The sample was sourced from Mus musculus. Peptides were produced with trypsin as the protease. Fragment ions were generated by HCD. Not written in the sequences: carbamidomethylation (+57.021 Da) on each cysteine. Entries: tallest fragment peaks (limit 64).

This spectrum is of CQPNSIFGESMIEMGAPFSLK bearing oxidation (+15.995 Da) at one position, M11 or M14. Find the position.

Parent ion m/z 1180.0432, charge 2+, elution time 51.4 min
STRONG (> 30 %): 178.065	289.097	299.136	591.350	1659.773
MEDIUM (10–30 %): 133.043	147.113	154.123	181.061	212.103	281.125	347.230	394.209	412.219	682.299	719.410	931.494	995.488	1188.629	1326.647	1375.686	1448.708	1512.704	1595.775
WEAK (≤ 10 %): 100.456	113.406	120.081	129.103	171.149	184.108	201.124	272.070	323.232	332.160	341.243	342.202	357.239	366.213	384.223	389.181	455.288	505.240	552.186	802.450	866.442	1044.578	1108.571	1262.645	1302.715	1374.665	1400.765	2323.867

The site turns out to be M14: CQPNSIFGESMIEM(+15.99)GAPFSLK. Take y8 at 866.442, y9 at 995.488 and y10 at 1108.571: this evidence fits M14 and not M11.

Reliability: 99%
Peak identities: 120.081 is imm. F, 129.103 is y1-H2O, 133.043 is a1, 147.113 is y1, 184.108 is int(PN-CO), 201.124 is int(SI), 212.103 is int(PN), 272.070 is b2-NH3, 281.125 is int(PNS-H2O), 289.097 is b2, 299.136 is int(PNS), 332.160 is int(PFS), 347.230 is y3, 412.219 is int(PNSI), 591.350 is y5, 682.299 is b6-H2O, 719.410 is y7, 802.450 is y8-CH4SO, 866.442 is y8, 931.494 is y9-CH4SO, 995.488 is y9, 1044.578 is y10-CH4SO, 1108.571 is y10, 1262.645 is y12-CH4SO, 1326.647 is y12, 1448.708 is y14-CH4SO, 1512.704 is y14, 1595.775 is y15-CH4SO, 1659.773 is y15